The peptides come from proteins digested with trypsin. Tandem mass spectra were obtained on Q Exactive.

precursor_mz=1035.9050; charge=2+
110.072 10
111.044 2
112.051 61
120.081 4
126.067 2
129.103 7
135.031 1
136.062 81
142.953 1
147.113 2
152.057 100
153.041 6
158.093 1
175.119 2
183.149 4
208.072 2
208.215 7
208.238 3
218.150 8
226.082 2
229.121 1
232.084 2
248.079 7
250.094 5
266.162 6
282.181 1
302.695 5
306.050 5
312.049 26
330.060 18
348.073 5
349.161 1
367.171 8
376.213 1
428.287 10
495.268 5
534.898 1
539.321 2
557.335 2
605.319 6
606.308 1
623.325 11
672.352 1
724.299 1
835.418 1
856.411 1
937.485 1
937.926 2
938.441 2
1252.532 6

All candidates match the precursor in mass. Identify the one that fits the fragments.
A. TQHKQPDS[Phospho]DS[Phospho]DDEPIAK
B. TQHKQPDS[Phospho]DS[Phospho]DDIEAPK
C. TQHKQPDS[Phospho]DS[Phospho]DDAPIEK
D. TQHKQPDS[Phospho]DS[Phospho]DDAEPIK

A: TQHKQPDS[Phospho]DS[Phospho]DDEPIAK. Matched b and y ions stand at 9 for A, 7 for B, 7 for C and 7 for D.

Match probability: 99%
Matched peaks: 110.072 (imm. H), 129.103 (y1-H2O), 147.113 (y1), 218.150 (y2), 349.161 (b3-H2O), 367.171 (b3), 428.287 (y4), 495.268 (b4), 539.321 (y5-H2O), 557.335 (y5), 605.319 (b5-H2O), 606.308 (b5-NH3), 623.325 (b5), 672.352 (y6), 835.418 (b7), 856.411 (y8-H3PO4)